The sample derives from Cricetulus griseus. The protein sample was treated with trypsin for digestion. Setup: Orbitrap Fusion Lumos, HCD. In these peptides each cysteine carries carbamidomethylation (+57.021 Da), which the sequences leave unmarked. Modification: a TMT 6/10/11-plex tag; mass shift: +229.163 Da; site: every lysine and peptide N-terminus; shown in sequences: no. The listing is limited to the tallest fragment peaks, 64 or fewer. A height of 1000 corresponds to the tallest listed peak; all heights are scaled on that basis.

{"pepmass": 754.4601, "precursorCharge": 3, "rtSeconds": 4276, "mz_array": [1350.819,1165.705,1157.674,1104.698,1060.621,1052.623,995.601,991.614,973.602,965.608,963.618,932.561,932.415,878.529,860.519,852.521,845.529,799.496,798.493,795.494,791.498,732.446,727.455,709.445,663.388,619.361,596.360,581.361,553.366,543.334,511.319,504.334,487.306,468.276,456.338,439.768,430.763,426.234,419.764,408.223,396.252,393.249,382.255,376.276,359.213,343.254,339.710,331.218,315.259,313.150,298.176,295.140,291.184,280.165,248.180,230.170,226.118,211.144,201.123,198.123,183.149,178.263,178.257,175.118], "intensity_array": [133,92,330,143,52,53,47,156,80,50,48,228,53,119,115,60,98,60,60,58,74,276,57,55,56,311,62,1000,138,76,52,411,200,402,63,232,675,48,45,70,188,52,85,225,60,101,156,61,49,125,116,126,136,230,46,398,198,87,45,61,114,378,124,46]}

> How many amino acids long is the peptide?
Length: 16 residues.

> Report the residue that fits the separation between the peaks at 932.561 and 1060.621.
Subtraction gives 128.060, which matches the residue mass of glutamine (Q) (128.059).

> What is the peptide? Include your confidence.
THLPLSLLPQSLLDQK
Match confidence: near certain, 99%
Not ruled out: none close

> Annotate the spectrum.
183.149 -> int LP-CO, 198.123 -> int PQ-CO, 201.123 -> int LS, 211.144 -> int LP, 226.118 -> int PQ, 230.170 -> intact tag, 280.165 -> int PLS-H2O, 291.184 -> b3++, 295.140 -> int PQS-H2O, 298.176 -> int PLS, 313.150 -> int PQS, 331.218 -> b1, 339.710 -> b4++, 376.276 -> y1, 396.252 -> b5++, 426.234 -> int LPQS, 430.763 -> b6-H2O++, 439.768 -> b6++, 468.276 -> b2, 487.306 -> y2-NH3, 504.334 -> y2, 553.366 -> a3, 581.361 -> b3, 619.361 -> y3, 732.446 -> y4, 791.498 -> b5, 845.529 -> y5, 860.519 -> b6-H2O, 878.529 -> b6, 932.561 -> y6, 963.618 -> a7, 973.602 -> b7-H2O, 991.614 -> b7, 1060.621 -> y7, 1104.698 -> b8, 1157.674 -> y8
Likely interfering peptide: ILGPANLLLAQR (2+), giving 175.118 -> y1, 456.338 -> b2, 795.494 -> b6, 995.601 -> y9, 1052.623 -> y10, 1165.705 -> y11